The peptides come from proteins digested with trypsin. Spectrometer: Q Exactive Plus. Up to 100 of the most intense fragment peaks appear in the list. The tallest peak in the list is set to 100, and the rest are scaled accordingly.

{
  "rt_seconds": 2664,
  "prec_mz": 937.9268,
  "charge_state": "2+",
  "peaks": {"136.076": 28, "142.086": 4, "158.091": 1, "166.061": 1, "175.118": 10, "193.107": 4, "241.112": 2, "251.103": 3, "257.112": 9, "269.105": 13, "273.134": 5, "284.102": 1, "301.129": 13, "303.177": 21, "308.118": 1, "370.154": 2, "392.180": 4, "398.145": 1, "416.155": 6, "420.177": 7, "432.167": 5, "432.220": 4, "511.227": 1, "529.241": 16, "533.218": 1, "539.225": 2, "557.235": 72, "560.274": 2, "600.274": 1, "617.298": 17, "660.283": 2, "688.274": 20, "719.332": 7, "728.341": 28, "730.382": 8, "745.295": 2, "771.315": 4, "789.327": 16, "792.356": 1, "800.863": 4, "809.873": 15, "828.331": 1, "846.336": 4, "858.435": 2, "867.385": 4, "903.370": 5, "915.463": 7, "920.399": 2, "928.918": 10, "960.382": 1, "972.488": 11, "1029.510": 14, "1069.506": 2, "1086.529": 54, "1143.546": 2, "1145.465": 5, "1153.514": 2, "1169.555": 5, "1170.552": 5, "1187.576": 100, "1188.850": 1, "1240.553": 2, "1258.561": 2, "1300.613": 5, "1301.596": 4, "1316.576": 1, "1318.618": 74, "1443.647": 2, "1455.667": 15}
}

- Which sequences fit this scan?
  [Acetyl]-VDYHMTGGGGQLGQEQR
Confidence: 99%

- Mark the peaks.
  * 136.08 = immonium Y
* 142.09 = b1
* 158.09 = y1-NH3
* 175.12 = y1
* 241.11 = int HM-CO
* 257.11 = b2
* 269.11 = int HM
* 273.13 = int YH-CO
* 301.13 = int YH
* 303.18 = y2
* 370.15 = int HMT
* 392.18 = a3
* 416.16 = int DYH
* 420.18 = b3
* 432.17 = int YHM
* 432.22 = y3
* 529.24 = a4
* 533.22 = int YHMT
* 539.23 = b4-H2O
* 557.24 = b4
* 560.27 = y4
* 600.27 = y5-NH3
* 617.30 = y5
* 660.28 = a5
* 688.27 = b5
* 719.33 = y14-H2O 2+
* 728.34 = y14 2+
* 730.38 = y6
* 771.32 = b6-H2O
* 789.33 = b6
* 800.86 = y15-H2O 2+
* 809.87 = y15 2+
* 828.33 = b7-H2O
* 846.34 = b7
* 858.44 = y7
* 867.39 = y16 2+
* 903.37 = b8
* 915.46 = y8
* 928.92 = p-H2O 2+
* 960.38 = b9
* 972.49 = y9
* 1029.51 = y10
* 1069.51 = y11-NH3
* 1086.53 = y11
* 1145.47 = b11
* 1169.56 = y12-H2O
* 1170.55 = y12-NH3
* 1187.58 = y12
* 1240.55 = b12-H2O
* 1258.56 = b12
* 1300.61 = y13-H2O
* 1301.60 = y13-NH3
* 1318.62 = y13
* 1443.65 = b14
* 1455.67 = y14

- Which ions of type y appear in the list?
  y1, y2, y3, y4, y5, y6, y7, y8, y9, y10, y11, y12, y13, y14, y15 and y16.

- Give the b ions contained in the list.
  b1, b2, b3, b4, b5, b6, b7, b8, b9, b11, b12 and b14.

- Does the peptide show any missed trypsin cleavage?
  No.